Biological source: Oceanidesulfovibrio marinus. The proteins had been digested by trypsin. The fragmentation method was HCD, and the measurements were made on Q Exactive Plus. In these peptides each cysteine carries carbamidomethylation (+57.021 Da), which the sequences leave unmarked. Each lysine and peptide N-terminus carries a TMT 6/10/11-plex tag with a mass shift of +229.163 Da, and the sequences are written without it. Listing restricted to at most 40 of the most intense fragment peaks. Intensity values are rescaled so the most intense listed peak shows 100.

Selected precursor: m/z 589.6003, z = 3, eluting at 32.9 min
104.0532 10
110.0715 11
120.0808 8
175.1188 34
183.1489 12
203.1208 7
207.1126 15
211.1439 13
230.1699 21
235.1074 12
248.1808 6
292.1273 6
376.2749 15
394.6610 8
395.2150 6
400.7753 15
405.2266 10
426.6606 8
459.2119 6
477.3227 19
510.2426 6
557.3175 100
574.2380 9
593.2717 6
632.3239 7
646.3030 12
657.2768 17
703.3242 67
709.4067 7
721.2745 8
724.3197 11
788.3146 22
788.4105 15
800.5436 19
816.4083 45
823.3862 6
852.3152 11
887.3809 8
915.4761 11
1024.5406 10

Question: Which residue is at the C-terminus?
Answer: R, arginine.

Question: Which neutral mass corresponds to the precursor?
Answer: 1765.779 Da, from (m/z − 1.00728) × 3.

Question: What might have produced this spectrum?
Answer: DWDGIVMM[Oxidation]DM[Oxidation]HR [probable]

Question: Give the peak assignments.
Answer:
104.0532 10 Imm-M
110.0715 11 Imm-H
120.0808 8 ?
175.1188 34 y1
183.1489 12 ?
203.1208 7 ?
207.1126 15 ?
211.1439 13 ?
230.1699 21 tag ion
235.1074 12 ?
248.1808 6 ?
292.1273 6 ?
376.2749 15 ?
394.6610 8 y6-CH4SO++
395.2150 6 y3-CH4SO
400.7753 15 ?
405.2266 10 ?
426.6606 8 y6++
459.2119 6 y3
477.3227 19 ?
510.2426 6 y4-CH4SO
557.3175 100 ?
574.2380 9 y4
593.2717 6 ?
632.3239 7 ?
646.3030 12 b3
657.2768 17 y5-CH4SO
703.3242 67 b4
709.4067 7 ?
721.2745 8 y5
724.3197 11 ?
788.3146 22 y6-CH4SO
788.4105 15 a5
800.5436 19 ?
816.4083 45 b5
823.3862 6 ?
852.3152 11 y6
887.3809 8 y7-CH4SO
915.4761 11 b6
1024.5406 10 ?

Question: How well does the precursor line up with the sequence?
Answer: The mass error is +0.1 ppm, as the calculated m/z is 589.6002.

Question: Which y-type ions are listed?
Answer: y1, y3, y4, y5 and y6.